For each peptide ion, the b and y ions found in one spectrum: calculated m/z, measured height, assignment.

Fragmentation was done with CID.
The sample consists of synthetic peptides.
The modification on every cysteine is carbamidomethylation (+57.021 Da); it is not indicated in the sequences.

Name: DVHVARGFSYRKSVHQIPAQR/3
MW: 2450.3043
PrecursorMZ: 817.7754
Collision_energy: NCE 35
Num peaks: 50
236.137 1 y4^2
303.178 5 y2
352.162 27 b3
368.198 1 b7^2
374.215 2 y3
425.238 13 y7^2
451.230 13 b4
471.267 46 y4
474.772 2 y8^2
485.249 1 b9^2
518.288 3 y9^2
522.267 5 b5
582.336 15 y10^2
584.352 26 y5
644.831 25 b11^2
660.386 7 y11^2
678.368 17 b6
708.878 18 b12^2
712.410 32 y6
735.390 29 b7
741.918 13 y12^2
752.394 8 b13^2
785.434 55 y13^2
801.929 28 b14^2
849.469 45 y7
858.968 16 y14^2
870.458 22 b15^2
882.458 5 b8
887.479 97 y15^2
934.487 46 b16^2
948.537 20 y8
965.530 8 y16^2
969.490 16 b9
991.029 82 b17^2
1001.048 7 y17^2
1035.569 27 y9
1039.556 2 b18^2
1050.582 6 y18^2
1075.074 15 b19^2
1132.553 6 b10
1139.104 100 b20^2
1163.664 46 y10
1168.646 1 y20^2
1288.655 5 b11
1319.766 1 y11
1482.829 1 y12
1569.861 1 y13
1602.850 1 b14
1739.909 1 b15
1773.951 1 y15

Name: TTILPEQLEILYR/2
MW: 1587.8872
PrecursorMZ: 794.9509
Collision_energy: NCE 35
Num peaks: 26
316.187 9 b3
338.182 4 y2
429.271 14 b4
451.266 5 y3
526.324 1 b5
532.293 1 y8^2
564.350 4 y4
580.819 14 y9^2
637.361 17 y10^2
655.366 1 b6
693.393 9 y5
693.903 9 y11^2
744.427 1 y12^2
783.425 1 b7
806.477 3 y6
896.509 2 b8
934.536 2 y7
1025.551 2 b9
1063.578 2 y8
1138.635 3 b10
1160.631 100 y9
1251.719 3 b11
1273.715 12 y10
1386.799 2 y11
1414.783 1 b12
1487.847 1 y12

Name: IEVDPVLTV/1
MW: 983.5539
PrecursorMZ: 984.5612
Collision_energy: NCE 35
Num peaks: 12
332.218 1 y3
342.202 1 b3
431.286 1 y4
457.229 4 b4
528.339 31 y5
554.282 4 b5
643.366 9 y6
653.350 38 b6
742.435 5 y7
766.435 100 b7
867.482 69 b8
871.477 1 y8

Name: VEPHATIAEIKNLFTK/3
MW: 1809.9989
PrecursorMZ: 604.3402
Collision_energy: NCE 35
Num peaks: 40
198.118 1 y3^2
229.118 6 b2
232.119 1 b4^2
248.160 1 y2
311.682 1 y5^2
318.161 1 b6^2
326.171 1 b3
375.729 1 y6^2
395.229 1 y3
432.271 6 y7^2
463.230 1 b4
496.792 2 y8^2
508.313 1 y4
531.285 1 b10^2
532.311 1 y9^2
534.267 2 b5
588.853 1 y10^2
595.332 5 b11^2
622.356 2 y5
635.315 1 b6
639.377 2 y11^2
652.354 1 b12^2
674.895 8 y12^2
708.896 1 b13^2
743.425 3 y13^2
748.399 8 b7
750.451 1 y6
791.951 100 y14^2
819.436 1 b8
832.954 2 b15^2
856.473 1 y15^2
863.535 1 y7
948.479 2 b9
992.578 1 y8
1061.563 1 b10
1063.615 1 y9
1176.699 1 y10
1277.746 1 y11
1303.700 1 b12
1348.783 1 y12

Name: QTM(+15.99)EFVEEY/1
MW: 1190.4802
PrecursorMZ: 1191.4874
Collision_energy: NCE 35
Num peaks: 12
377.149 1 b3
440.166 1 y3
506.192 6 b4
539.235 1 y4
653.260 16 b5
686.303 5 y5
752.328 42 b6
815.346 5 y6
881.371 35 b7
962.381 10 y7
1010.414 100 b8
1063.429 1 y8

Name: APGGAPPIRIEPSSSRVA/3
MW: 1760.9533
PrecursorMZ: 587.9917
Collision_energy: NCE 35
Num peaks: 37
169.097 1 b2
189.123 1 y2
216.632 1 y4^2
226.119 1 b3
283.140 5 b4
345.224 1 y3
352.190 3 y7^2
354.177 13 b5
409.238 1 b9^2
416.712 1 y8^2
432.257 1 y4
451.230 1 b6
465.780 1 b10^2
519.289 1 y5
530.301 11 b11^2
548.283 1 b7
551.304 1 y10^2
578.827 2 b12^2
606.321 1 y6
607.846 1 y11^2
622.343 1 b13^2
656.373 4 y12^2
661.367 1 b8
665.859 1 b14^2
703.373 9 y7
704.899 100 y13^2
709.375 1 b15^2
740.418 8 y14^2
768.928 8 y15^2
797.439 58 y16^2
817.468 1 b9
832.416 1 y8
836.960 1 b17^2
845.965 3 y17^2
930.552 1 b10
945.500 1 y9
1059.595 1 b11

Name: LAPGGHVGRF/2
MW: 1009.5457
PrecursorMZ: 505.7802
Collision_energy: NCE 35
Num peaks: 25
166.086 1 y1
185.128 1 b2
267.145 1 b6^2
282.181 1 b3
308.172 1 y5^2
322.187 1 y2
336.682 1 y6^2
339.203 1 b4
345.190 1 b8^2
365.193 1 y7^2
379.209 1 y3
396.224 1 b5
413.720 100 y8^2
423.241 1 b9^2
449.238 4 y9^2
478.277 1 y4
533.283 1 b6
615.336 1 y5
632.352 1 b7
672.358 1 y6
689.373 1 b8
729.379 1 y7
826.432 4 y8
845.474 1 b9
897.469 1 y9

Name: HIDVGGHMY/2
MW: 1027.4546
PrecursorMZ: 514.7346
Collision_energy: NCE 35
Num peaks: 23
182.081 5 y1
233.126 1 b4^2
251.150 24 b2
254.105 1 y4^2
282.615 1 y5^2
290.148 1 b6^2
313.122 14 y2
358.677 100 b7^2
366.177 10 b3
389.663 1 y7^2
424.198 64 b8^2
446.205 1 y8^2
450.181 3 y3
465.246 4 b4
507.202 2 y4
522.267 1 b5
564.224 6 y5
579.289 9 b6
663.292 11 y6
716.347 34 b7
778.319 48 y7
847.388 2 b8
891.403 10 y8

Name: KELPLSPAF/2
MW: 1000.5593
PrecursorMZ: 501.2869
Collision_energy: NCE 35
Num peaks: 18
166.086 16 y1
237.123 2 y2
258.145 3 b2
291.186 1 b5^2
334.176 93 y3
371.229 87 b3
383.229 4 b7^2
418.747 15 b8^2
421.208 33 y4
468.282 3 b4
534.292 3 y5
581.366 34 b5
631.345 93 y6
668.398 100 b6
744.429 7 y7
765.451 1 b7
836.488 47 b8
873.472 1 y8

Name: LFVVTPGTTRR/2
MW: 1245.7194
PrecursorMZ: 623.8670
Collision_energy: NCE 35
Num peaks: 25
175.119 2 y1
261.160 77 b2
331.220 3 y2
344.198 29 y6^2
360.228 54 b3
394.722 30 y7^2
432.268 5 y3
444.257 20 y8^2
459.297 10 b4
493.791 59 y9^2
533.315 4 y4
536.811 3 b10^2
560.344 14 b5
567.325 17 y10^2
590.337 7 y5
657.397 3 b6
687.390 100 y6
714.419 3 b7
788.437 41 y7
815.466 2 b8
887.506 25 y8
916.514 1 b9
986.574 14 y9
1072.615 38 b10
1133.643 1 y10

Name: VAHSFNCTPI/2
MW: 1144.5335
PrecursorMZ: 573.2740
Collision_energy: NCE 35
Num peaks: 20
171.113 1 b2
229.155 56 y2
271.640 1 b5^2
308.172 1 b3
330.202 5 y3
395.204 1 b4
459.200 3 b8^2
488.221 1 y8^2
490.233 2 y4
507.727 4 b9^2
542.272 3 b5
604.276 1 y5
656.315 3 b6
751.344 1 y6
816.346 8 b7
838.376 1 y7
917.393 100 b8
975.435 1 y8
1014.446 1 b9
1046.472 1 y9